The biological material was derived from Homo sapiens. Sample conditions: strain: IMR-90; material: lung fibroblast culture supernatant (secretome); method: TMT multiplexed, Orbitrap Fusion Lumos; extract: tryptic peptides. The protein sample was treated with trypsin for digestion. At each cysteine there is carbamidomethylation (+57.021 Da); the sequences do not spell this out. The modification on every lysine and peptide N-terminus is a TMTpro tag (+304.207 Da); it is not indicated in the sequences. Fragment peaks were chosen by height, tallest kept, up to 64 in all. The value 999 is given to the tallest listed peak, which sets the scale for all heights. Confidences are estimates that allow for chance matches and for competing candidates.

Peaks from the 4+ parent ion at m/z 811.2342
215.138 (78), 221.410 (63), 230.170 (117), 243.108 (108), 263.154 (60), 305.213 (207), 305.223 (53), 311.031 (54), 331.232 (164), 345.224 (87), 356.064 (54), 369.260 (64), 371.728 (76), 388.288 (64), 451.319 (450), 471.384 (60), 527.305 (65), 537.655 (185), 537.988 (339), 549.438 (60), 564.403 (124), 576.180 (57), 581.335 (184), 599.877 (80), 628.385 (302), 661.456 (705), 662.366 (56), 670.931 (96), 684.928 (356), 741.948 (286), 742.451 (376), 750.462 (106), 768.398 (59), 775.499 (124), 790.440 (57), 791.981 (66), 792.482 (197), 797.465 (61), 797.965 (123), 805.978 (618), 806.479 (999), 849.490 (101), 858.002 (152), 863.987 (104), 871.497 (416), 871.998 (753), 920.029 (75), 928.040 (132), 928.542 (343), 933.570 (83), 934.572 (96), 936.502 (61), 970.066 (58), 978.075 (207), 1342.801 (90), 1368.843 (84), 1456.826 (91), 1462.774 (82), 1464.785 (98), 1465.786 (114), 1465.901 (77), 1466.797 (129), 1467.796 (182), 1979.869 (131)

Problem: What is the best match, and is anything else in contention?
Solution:
1. KVTFNGLNQMIVIELGTNPLK, probability 0.99

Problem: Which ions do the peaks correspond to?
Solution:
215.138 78 ?
221.410 63 ?
230.170 117 ?
243.108 108 int NQ
263.154 60 ?
305.213 207 intact tag
305.223 53 ?
311.031 54 ?
331.232 164 y3++
345.224 87 ?
356.064 54 ?
369.260 64 b1++
371.728 76 ?
388.288 64 ?
451.319 450 y1
471.384 60 ?
527.305 65 ?
537.655 185 ?
537.988 339 ?
549.438 60 ?
564.403 124 y2
576.180 57 ?
581.335 184 ?
599.877 80 b5++
628.385 302 b6++
661.456 705 y3
662.366 56 ?
670.931 96 ?
684.928 356 b7++
741.948 286 b8++
742.451 376 y11-NH3++
750.462 106 ?
768.398 59 ?
775.499 124 y4
790.440 57 ?
791.981 66 ?
792.482 197 ?
797.465 61 b9-NH3++
797.965 123 ?
805.978 618 b9++
806.479 999 b9++ iso1
849.490 101 ?
858.002 152 ?
863.987 104 ?
871.497 416 b10++
871.998 753 y13-NH3++
920.029 75 ?
928.040 132 b11++
928.542 343 y14-H2O++
933.570 83 y6
934.572 96 y6 iso1
936.502 61 ?
970.066 58 ?
978.075 207 ?
1342.801 90 ?
1368.843 84 b7
1456.826 91 ?
1462.774 82 ?
1464.785 98 ?
1465.786 114 ?
1465.901 77 ?
1466.797 129 ?
1467.796 182 ?
1979.869 131 ?